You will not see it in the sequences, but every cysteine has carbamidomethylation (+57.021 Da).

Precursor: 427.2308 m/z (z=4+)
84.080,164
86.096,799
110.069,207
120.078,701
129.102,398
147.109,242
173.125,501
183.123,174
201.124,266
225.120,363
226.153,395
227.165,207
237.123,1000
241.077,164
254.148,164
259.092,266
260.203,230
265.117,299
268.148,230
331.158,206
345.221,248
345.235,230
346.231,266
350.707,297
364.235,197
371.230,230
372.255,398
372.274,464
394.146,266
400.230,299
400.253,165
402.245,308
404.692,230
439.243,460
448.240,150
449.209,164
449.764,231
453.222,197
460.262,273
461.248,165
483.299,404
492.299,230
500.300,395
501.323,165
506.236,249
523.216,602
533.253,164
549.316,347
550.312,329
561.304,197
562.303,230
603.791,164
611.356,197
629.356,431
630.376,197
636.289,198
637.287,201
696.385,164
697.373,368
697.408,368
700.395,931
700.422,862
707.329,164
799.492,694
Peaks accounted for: 147.109 -> y1; 372.255 -> y3; 500.300 -> y4; 629.356 -> y5; 700.395 -> y6; 350.707 -> y6^2; 799.492 -> y7; 400.230 -> y7^2; 265.117 -> b2; 394.146 -> b3; 523.216 -> b4; 636.289 -> b5; 707.329 -> b6; 129.102 -> y1-H2O; 483.299 -> y4-NH3; 611.356 -> y5-H2O; 237.123 -> a2; 371.230 -> internal ASLV; 84.080 -> imm K-NH3; 86.096 -> imm L/I
Shortlist: {"TYEEIASLVAEQPKK": "high, 99%"}
Chemical formula: C76H124N18O26
Cleavages seen: 11 of 14
Protein: Sorting nexin-9 (SNX9, Q9Y5X1)
Protein positions: 470-484
Species: Homo sapiens
Residues the ladder does not order: T1-Y2, S7-L8, P13-K14

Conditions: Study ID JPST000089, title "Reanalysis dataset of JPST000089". Source species: Homo sapiens. Sample details: strain: TIG-120; material: dermal fibroblast cells. Proteolysis: trypsin. Source instrument: TripleTOF 5600.